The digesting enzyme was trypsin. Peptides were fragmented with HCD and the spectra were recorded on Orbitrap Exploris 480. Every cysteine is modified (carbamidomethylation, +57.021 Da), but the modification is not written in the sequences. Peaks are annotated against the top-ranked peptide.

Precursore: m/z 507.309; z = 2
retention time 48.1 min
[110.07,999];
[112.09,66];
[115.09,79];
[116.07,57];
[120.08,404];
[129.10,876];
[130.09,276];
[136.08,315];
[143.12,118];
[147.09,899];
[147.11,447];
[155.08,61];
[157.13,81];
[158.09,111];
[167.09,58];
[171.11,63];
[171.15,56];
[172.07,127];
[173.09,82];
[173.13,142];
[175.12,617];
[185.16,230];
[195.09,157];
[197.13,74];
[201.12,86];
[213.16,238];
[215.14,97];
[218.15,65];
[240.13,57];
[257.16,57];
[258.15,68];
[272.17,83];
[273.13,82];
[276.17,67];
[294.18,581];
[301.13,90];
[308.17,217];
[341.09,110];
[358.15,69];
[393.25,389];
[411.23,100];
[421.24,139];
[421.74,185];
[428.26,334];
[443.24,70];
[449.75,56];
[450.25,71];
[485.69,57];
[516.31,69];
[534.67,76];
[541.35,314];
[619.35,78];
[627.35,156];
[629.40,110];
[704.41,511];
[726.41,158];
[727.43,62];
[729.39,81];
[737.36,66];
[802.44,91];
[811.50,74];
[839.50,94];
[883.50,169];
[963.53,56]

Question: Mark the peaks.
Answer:
| m/z | ion |
|---|---|
| 175.12 | y1 |
| 516.31 | y4 |
| 629.40 | y5 |
| 393.25 | y6^2+ |
| 627.35 | b5 |
| 726.41 | b6 |
| 839.50 | b7 |
| 158.09 | y1-NH3 |
| 883.50 | y7-NH3 |
| 201.12 | a2 |
| 811.50 | a7 |
| 112.09 | Imm-R-NH3 |

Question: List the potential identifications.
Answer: IDRIEVIR (0.99)
Likely interfering peptide: LGHYLPGVR/2 at m/z 506.29, with b2 171.11, b3 308.17, y4 428.26, y5 541.35, y6 704.41